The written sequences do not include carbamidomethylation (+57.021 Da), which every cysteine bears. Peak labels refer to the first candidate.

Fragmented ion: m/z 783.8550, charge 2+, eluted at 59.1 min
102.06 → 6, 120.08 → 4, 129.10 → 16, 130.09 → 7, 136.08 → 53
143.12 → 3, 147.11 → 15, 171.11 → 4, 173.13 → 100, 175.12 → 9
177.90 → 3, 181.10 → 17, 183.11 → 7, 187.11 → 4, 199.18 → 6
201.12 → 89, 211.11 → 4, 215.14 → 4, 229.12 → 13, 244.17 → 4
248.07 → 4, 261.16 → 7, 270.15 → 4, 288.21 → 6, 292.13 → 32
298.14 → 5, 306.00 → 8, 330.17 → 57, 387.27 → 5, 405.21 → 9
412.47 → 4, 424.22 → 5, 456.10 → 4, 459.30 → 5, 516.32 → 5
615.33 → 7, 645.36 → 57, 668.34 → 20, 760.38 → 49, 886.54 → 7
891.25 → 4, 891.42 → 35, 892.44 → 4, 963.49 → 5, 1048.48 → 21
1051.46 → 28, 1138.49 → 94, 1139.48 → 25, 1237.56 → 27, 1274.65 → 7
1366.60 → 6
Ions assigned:
| m/z | ion |
|---|---|
| 175.12 | y1 |
| 288.21 | y2 |
| 387.27 | y3 |
| 516.32 | y4 |
| 645.36 | y5 |
| 760.38 | y6 |
| 891.42 | y7 |
| 1051.46 | y8 |
| 1138.49 | y9 |
| 1237.56 | y10 |
| 1366.60 | y11 |
| 201.12 | b2 |
| 330.17 | b3 |
| 183.11 | b2-H2O |
| 173.13 | a2 |
| 187.11 | int VS |
| 211.11 | int EV-H2O |
| 229.12 | int EV |
| 248.07 | int SC |
| 102.06 | immonium E |
Top candidate: SLEVSCMDEEVIR
ID confidence: 90%
Modifications: only the fixed ones; Chemical formula: C63H107N17O25S2; Monoisotopic mass: 1565.7065 Da; Matched intensity: 65%; Bond coverage: 11 of 12; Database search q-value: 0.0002; Protein match: Formate acetyltransferase (plfB, Q189V5); Location: 195-207; Protein's organism: Clostridioides difficile; Observed mass: 1565.695 Da

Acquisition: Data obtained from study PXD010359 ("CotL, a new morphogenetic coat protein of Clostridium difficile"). Organism(s): Clostridioides difficile 630. Conditions of this sample: strain: 630; material: spores; extract: total spore proteins, urea 8 M. The proteins were cleaved with trypsin. For these measurements the instrument was Q Exactive HF and fragmentation was done by HCD.